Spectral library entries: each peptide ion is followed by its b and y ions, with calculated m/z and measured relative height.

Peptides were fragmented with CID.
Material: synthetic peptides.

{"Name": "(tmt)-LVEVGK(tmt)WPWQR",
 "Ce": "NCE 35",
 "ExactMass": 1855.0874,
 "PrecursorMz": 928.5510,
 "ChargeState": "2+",
 "m_z": [303.1775, 343.2543, 442.3227, 489.2568, 542.8602, 565.3270, 571.3653, 586.3096, 593.8378, 635.8998, 643.3720, 670.4337, 684.4262, 707.8933, 727.4551, 757.4275, 772.3889, 777.4659, 841.4952, 1084.7130, 1129.6469, 1186.6683, 1270.7924, 1285.7367, 1367.8451, 1414.7793, 1513.8477, 1553.9244, 1681.9830],
 "int": [2, 35, 39, 3, 14, 3, 100, 78, 10, 12, 51, 36, 3, 11, 11, 18, 48, 12, 49, 56, 13, 86, 70, 73, 2, 61, 75, 9, 37],
 "label": ["y2", "b1", "b2", "y3", "b6^2", "y6^2", "b3", "y4", "y7^2", "b7^2", "y8^2", "b4", "b8^2", "y9^2", "b5", "y10^2", "y5", "b9^2", "b10^2", "b6", "y6", "y7", "b7", "y8", "b8", "y9", "y10", "b9", "b10"]}

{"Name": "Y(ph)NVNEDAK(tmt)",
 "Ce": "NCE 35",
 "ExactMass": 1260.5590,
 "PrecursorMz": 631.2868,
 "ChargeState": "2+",
 "m_z": [346.1948, 358.0799, 376.2757, 403.2163, 447.3128, 452.7505, 457.1483, 509.7720, 562.3398, 571.1912, 691.3824, 700.2338, 805.4253, 815.2607, 886.2979, 904.4937],
 "int": [1, 38, 100, 4, 55, 8, 86, 7, 86, 26, 41, 45, 100, 20, 39, 28],
 "label": ["y4^2", "b2", "y1", "y5^2", "y2", "y6^2", "b3", "y7^2", "y3", "b4", "y4", "b5", "y5", "b6", "b7", "y6"]}

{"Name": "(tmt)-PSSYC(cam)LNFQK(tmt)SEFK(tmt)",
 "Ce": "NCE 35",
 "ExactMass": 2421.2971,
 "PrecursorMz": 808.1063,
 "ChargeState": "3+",
 "m_z": [376.2757, 414.2550, 501.2870, 523.3442, 548.8420, 612.8713, 652.3867, 664.3503, 686.4055, 739.4188, 743.4269, 799.9689, 824.3810, 842.4501, 879.9843, 885.9661, 937.4651, 950.4874, 961.5159, 1005.0320, 1024.0216, 1048.5480, 1051.5081, 1096.6766, 1198.5764, 1224.7352, 1326.6350, 1371.8037],
 "int": [58, 17, 17, 50, 29, 17, 17, 25, 42, 75, 50, 58, 17, 62, 25, 38, 25, 75, 29, 46, 21, 25, 33, 100, 8, 8, 12, 4],
 "label": ["y1", "b2", "b3", "y2", "y5^2", "y6^2", "y3", "b4", "y7^2", "y4", "y8^2", "y9^2", "b5", "b10^2", "y10^2", "b11^2", "b6", "b12^2", "y11^2", "y12^2", "b13^2", "y13^2", "b7", "y5", "b8", "y6", "b9", "y7"]}

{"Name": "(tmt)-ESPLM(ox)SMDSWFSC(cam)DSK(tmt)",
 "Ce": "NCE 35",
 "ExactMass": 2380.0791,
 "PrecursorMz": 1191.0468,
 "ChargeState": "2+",
 "m_z": [359.2128, 446.2448, 463.3078, 578.3347, 656.3817, 738.3654, 803.4171, 825.3974, 972.4658, 1136.5165, 1158.5452, 1223.5486, 1245.5771, 1360.6041, 1409.6278, 1491.6445, 1556.6963, 1578.6766, 1725.7120, 1918.7859, 1935.8489],
 "int": [2, 3, 14, 1, 3, 2, 2, 6, 7, 14, 100, 1, 23, 4, 2, 2, 2, 4, 1, 6, 2],
 "label": ["b1", "b2", "y2", "y3", "b4", "y4", "b5", "y5", "y6", "b8", "y7", "b9", "y8", "y9", "b10", "y10", "b11", "y11", "y12", "b14", "y14"]}

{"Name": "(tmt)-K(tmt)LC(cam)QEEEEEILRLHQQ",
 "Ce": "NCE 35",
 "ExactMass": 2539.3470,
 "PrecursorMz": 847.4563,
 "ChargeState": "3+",
 "m_z": [275.1350, 294.2177, 350.7597, 412.1939, 430.7751, 494.8043, 525.2780, 559.3256, 583.3198, 587.4281, 623.8469, 647.8411, 681.3791, 688.3682, 700.5121, 712.3624, 752.8895, 776.8837, 794.4631, 817.4108, 860.5428, 873.9528, 907.5472, 920.9283, 930.4949, 977.4704, 988.6014, 1008.5454, 1036.5898, 1065.0875, 1117.6440, 1133.6169, 1165.6324, 1197.6462, 1246.6865, 1294.6750, 1375.7291, 1423.7175, 1504.7717],
 "int": [2, 2, 2, 7, 5, 10, 5, 27, 5, 27, 17, 10, 24, 54, 41, 12, 39, 15, 34, 100, 2, 24, 12, 5, 17, 5, 7, 51, 17, 20, 10, 93, 10, 41, 2, 10, 2, 2, 2],
 "label": ["y2", "b1^2", "b2^2", "y3", "b3^2", "b4^2", "y4", "b5^2", "y9^2", "b1", "b6^2", "y10^2", "y5", "b7^2", "b2", "y11^2", "b8^2", "y12^2", "y6", "b9^2", "b3", "b10^2", "y7", "y14^2", "b11^2", "y15^2", "b4", "b12^2", "y8", "b13^2", "b5", "b14^2", "y9", "b15^2", "b6", "y10", "b7", "y11", "b8"]}

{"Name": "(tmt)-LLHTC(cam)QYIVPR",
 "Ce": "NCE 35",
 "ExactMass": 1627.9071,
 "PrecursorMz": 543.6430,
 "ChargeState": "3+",
 "m_z": [175.1190, 272.1717, 297.2023, 343.2543, 347.7261, 371.2401, 388.2267, 427.7414, 456.3383, 468.2420, 484.3242, 491.7707, 518.7659, 573.3024, 587.2953, 593.3973, 629.8444, 647.3875, 679.3786, 694.4449, 727.9050, 775.4461, 854.4756, 935.4767, 982.5342, 1036.5244],
 "int": [6, 31, 25, 12, 45, 41, 2, 30, 45, 17, 79, 48, 23, 73, 5, 87, 45, 100, 19, 14, 6, 77, 6, 25, 1, 11],
 "label": ["y1", "y2", "b3^2", "b1", "b4^2", "y3", "y6^2", "b5^2", "b2", "y7^2", "y4", "b6^2", "y8^2", "b7^2", "y9^2", "b3", "b8^2", "y5", "b9^2", "b4", "b10^2", "y6", "b5", "y7", "b6", "y8"]}

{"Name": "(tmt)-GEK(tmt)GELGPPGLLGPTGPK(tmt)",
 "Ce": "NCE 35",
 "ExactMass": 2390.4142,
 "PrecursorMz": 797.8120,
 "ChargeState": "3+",
 "m_z": [364.7289, 376.2757, 393.2396, 416.2343, 449.7816, 473.3285, 480.2817, 530.3500, 534.8344, 536.8238, 565.3345, 583.3608, 613.8609, 631.3976, 631.8871, 660.3979, 662.3873, 690.8980, 716.9399, 728.4504, 747.4401, 773.4922, 785.4719, 803.9821, 832.4928, 881.0192, 898.5559, 931.5430, 959.5562, 988.6009, 1011.6400, 1068.6615, 1072.6403, 1129.6617, 1165.7142, 1262.7670, 1319.7885, 1380.7887, 1432.8726, 1493.8728, 1606.9569, 1663.9783],
 "int": [5, 3, 2, 2, 3, 13, 14, 17, 3, 10, 17, 3, 23, 9, 33, 7, 3, 45, 2, 34, 100, 2, 53, 19, 60, 1, 26, 9, 13, 3, 3, 3, 10, 22, 11, 5, 3, 1, 2, 4, 5, 4],
 "label": ["y5^2", "y1", "y6^2", "b2", "y7^2", "y2", "b5^2", "y3", "y9^2", "b6^2", "b7^2", "y10^2", "b8^2", "y4", "y11^2", "y12^2", "b9^2", "b10^2", "y13^2", "y5", "b11^2", "b3", "y6", "b12^2", "b13^2", "b14^2", "y7", "b15^2", "b5", "y16^2", "y8", "y9", "b6", "b7", "y10", "y11", "y12", "b10", "y13", "b11", "b12", "b13"]}

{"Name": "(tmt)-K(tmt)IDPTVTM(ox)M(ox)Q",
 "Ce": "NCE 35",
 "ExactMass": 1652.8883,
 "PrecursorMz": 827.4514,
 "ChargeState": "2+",
 "m_z": [294.1118, 441.1472, 542.1949, 556.8576, 587.4281, 607.3815, 680.8992, 700.5121, 754.4169, 815.5391, 839.3638, 1013.6395, 1112.7080, 1213.7556, 1360.7910],
 "int": [8, 4, 12, 4, 8, 8, 27, 12, 38, 100, 31, 8, 31, 8, 4],
 "label": ["y2", "y3", "y4", "b6^2", "b1", "b7^2", "b8^2", "b2", "b9^2", "b3", "y7", "b5", "b6", "b7", "b8"]}

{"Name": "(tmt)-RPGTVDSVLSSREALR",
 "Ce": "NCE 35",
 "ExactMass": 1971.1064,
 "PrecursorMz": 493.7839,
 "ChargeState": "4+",
 "m_z": [175.1190, 193.6393, 215.4661, 270.6764, 288.2030, 321.2003, 322.6956, 344.2050, 359.2401, 366.2116, 370.7345, 373.2156, 386.2713, 409.7276, 411.5580, 428.2479, 444.5808, 466.2696, 471.7639, 478.2633, 483.3241, 488.2827, 515.8038, 521.2982, 529.6214, 538.6318, 540.3455, 559.3198, 562.3109, 577.8402, 600.0056, 616.8333, 621.3562, 641.3932, 644.3839, 664.8722, 666.3675, 716.8914, 740.4617, 745.4021, 793.9285, 842.9626],
 "int": [13, 2, 2, 2, 4, 4, 2, 4, 13, 8, 5, 2, 4, 8, 5, 86, 5, 25, 41, 27, 100, 25, 13, 60, 11, 32, 8, 89, 40, 28, 97, 62, 11, 2, 3, 3, 6, 2, 1, 2, 8, 8],
 "label": ["y1", "b1^2", "y5^3", "b3^2", "y2", "b4^2", "y5^2", "y9^3", "y3", "y6^2", "b5^2", "y10^3", "b1", "y7^2", "y11^3", "b6^2", "y12^3", "y8^2", "b7^2", "y13^3", "b2", "y4", "y9^2", "b8^2", "y15^3", "b13^3", "b3", "y10^2", "b14^3", "b9^2", "b15^3", "y11^2", "b10^2", "b4", "y5", "b11^2", "y12^2", "y13^2", "b5", "y14^2", "y15^2", "b14^2"]}